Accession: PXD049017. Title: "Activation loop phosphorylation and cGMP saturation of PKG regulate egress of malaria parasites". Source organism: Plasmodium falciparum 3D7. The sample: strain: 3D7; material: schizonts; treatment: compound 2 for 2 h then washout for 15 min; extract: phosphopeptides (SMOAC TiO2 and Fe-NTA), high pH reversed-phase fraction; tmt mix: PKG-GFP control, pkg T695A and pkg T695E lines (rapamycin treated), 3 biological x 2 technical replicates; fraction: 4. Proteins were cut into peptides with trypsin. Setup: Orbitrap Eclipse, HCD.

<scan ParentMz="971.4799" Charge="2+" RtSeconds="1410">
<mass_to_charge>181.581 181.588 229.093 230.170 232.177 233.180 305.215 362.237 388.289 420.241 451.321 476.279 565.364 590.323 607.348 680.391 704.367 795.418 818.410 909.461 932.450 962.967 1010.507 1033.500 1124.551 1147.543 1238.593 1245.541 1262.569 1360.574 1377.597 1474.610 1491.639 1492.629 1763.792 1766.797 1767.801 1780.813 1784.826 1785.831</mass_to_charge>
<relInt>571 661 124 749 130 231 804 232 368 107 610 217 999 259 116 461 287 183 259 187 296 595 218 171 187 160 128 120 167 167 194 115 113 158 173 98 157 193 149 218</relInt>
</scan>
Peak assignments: y1 = 451.321 | y2 = 565.364 | y3 = 680.391 | y4 = 795.418 | y5 = 909.461 | y6 = 1010.507 | y7 = 1124.551 | y8 = 1238.593 | b1 = 362.237 | b2 = 476.279 | b3 = 590.323 | b4 = 704.367 | b5 = 818.410 | b6 = 932.450 | b7 = 1033.500 | b8 = 1147.543 | b9 = 1262.569 | b10 = 1377.597 | b11 = 1491.639 | b9-NH3 = 1245.541 | b10-NH3 = 1360.574 | b11-NH3 = 1474.610 | p-NH3++ = 962.967 | int. NN = 229.093 | cleaved tag = 305.215
Suggested sequence: [+304.2071]-GNNNNNTNDDNK[+304.2071] - 0.99
Mods: a TMTpro tag on the N-terminus and a TMTpro tag on K12; Chemical formula: C64[13C]14H126N22[15N]4O31; Monoisotopic mass: 1940.9433 Da; Error: +1.0 ppm; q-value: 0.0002; Protein match: Uncharacterized protein (PF3D7_1462400, Q8IKL0); Location: 278-289; Taxon: Plasmodium falciparum; Neutral mass: 1940.945 Da; Order taken from the database: none